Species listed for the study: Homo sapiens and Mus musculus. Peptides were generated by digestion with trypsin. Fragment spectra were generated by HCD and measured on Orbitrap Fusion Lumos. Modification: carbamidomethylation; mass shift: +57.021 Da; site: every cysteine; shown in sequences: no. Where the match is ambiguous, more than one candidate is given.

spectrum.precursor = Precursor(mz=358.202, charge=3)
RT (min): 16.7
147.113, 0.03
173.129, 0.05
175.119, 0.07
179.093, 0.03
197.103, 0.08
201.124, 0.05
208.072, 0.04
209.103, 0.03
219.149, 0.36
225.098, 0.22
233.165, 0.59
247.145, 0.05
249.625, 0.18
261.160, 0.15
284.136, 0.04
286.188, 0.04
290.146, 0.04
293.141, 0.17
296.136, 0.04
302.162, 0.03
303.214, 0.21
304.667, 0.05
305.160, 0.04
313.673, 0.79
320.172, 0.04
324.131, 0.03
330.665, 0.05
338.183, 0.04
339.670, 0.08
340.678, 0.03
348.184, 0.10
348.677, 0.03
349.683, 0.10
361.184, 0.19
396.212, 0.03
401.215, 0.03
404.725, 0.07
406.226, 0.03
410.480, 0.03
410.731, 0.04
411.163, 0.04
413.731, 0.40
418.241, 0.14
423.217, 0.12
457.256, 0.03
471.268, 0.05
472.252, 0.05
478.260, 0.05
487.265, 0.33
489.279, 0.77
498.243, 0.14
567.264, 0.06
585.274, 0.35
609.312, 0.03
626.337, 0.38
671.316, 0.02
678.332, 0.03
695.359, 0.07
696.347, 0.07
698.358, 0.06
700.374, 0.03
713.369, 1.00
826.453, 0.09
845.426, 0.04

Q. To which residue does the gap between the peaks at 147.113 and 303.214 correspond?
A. The gap amounts to 156.101; the matching residue is arginine (R) at residue mass 156.101.

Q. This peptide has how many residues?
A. 9 residues.

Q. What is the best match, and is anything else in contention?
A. VFLSHADRK (0.99)

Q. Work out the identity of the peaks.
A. y1 = 147.113 | y2 = 303.214 | y3 = 418.241 | y4 = 489.279 | y5 = 626.337 | y5++ = 313.673 | y6 = 713.369 | y7 = 826.453 | y7++ = 413.731 | y8++ = 487.265 | b2 = 247.145 | y2-NH3 = 286.188 | y3-NH3 = 401.215 | y4-H2O = 471.268 | y4-NH3 = 472.252 | y5-NH3 = 609.312 | y5-H2O++ = 304.667 | y5-NH3++ = 305.160 | y6-H2O = 695.359 | y6-NH3 = 696.347 | y6-H2O++ = 348.184 | y6-NH3++ = 348.677 | y7-H2O++ = 404.725 | y8-H2O++ = 478.260 | a2 = 219.149 | LS-CO internal = 173.129 | SH-CO internal = 197.103 | LS internal = 201.124 | HA internal = 209.103 | SH internal = 225.098 | FL-CO internal = 233.165 | FL internal = 261.160 | SHA internal = 296.136 | LSH-H2O internal = 320.172 | HAD internal = 324.131 | LSH internal = 338.183 | SHAD internal = 411.163